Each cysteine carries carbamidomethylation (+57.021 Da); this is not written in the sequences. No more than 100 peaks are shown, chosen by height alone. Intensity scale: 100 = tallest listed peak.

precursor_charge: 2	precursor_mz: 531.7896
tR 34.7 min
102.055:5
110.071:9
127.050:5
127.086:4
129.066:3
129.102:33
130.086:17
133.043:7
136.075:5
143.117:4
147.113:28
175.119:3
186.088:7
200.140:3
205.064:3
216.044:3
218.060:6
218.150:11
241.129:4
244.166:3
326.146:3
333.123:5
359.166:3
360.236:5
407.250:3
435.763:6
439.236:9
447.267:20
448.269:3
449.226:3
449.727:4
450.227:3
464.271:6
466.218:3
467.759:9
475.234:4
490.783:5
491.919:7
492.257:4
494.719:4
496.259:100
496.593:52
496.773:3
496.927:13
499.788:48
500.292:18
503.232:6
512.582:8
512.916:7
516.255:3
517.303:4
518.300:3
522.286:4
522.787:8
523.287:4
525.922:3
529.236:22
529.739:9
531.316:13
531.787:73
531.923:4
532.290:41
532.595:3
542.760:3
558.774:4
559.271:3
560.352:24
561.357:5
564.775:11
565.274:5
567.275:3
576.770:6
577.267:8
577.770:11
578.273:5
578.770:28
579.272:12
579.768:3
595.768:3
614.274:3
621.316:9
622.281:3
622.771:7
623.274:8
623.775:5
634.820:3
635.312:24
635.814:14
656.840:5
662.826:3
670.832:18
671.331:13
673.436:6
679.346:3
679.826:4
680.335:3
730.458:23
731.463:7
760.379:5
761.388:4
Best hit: AGGM(+15.99)GLISGRK (prob. 99%)
Monoisotopic mass: 1061.5652 Da
Precursor mass error: -0.5 ppm
Bonds covered: 8 of 10
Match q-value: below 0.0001
Assigned peaks: p 2+ at 531.79, p-CH4SO 2+ at 499.79, p 2+ 13C at 532.29, y1-H2O at 129.10, y1 at 147.11, y5 at 560.35, y7 at 730.46, y4 at 447.27, p-CH4SO 2+ 13C at 500.29, y1-NH3 at 130.09, y9 2+ at 467.76, p-H2O 2+ at 522.79, b3 at 186.09, y7 13C at 731.46, b6 at 503.23, y6 at 673.44, y9-CH4SO 2+ at 435.76, b4 at 333.12, y3 at 360.24, y5 13C at 561.36, p-H2O 2+ 13C at 523.29, a6 at 475.23, b2 at 129.07, b5-CH4SO at 326.15, y4 13C at 448.27

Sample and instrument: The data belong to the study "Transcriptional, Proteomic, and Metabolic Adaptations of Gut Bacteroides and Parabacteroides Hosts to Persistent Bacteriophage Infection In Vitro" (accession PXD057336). The protease used was trypsin. Precursors were fragmented using HCD; instrument: Orbitrap Exploris 480.